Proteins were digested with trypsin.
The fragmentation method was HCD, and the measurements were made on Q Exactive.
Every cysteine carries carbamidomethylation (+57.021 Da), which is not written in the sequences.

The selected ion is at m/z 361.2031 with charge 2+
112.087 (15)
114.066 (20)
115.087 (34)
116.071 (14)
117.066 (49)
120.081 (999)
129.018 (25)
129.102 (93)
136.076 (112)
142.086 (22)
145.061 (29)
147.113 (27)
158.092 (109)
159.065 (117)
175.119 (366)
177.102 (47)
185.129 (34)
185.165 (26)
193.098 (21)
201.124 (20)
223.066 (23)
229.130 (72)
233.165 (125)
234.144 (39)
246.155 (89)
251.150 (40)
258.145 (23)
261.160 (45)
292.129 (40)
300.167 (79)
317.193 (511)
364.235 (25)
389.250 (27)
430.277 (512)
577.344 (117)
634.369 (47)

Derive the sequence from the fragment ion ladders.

Precursor m/z 361.2031 at 2+ works out to 720.392 Da neutral mass.

y ions read from the C-terminal end; the starting point is water plus a proton (19.018):
y1 175.119: +156.101 = R
y2 246.155: +71.036 = A
y3 317.193: +71.038 = A
y4 430.277: +113.084 = L/I
y5 577.344: +147.067 = F
y6 634.369: +57.025 = G
Last y ion to MH+: 87.03 = S

We read the b series from the N-terminus, starting from a proton (1.007):
b2 145.061: +144.054 = tentatively G + S, order unknown
b3 292.129: +147.068 = F

Peptide: SGFLAAR | calculated mass: 720.392 Da. The masses do not tell L from I, so that choice is not read from the ladders.

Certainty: very high
Assignments: 112.087 (Imm-R-NH3) | 117.066 (a2) | 120.081 (Imm-F) | 145.061 (b2) | 158.092 (y1-NH3) | 175.119 (y1) | 185.129 (int LA) | 229.130 (y2-NH3) | 233.165 (int FL-CO) | 246.155 (y2) | 261.160 (int FL) | 292.129 (b3) | 300.167 (y3-NH3) | 317.193 (y3) | 430.277 (y4) | 577.344 (y5) | 634.369 (y6)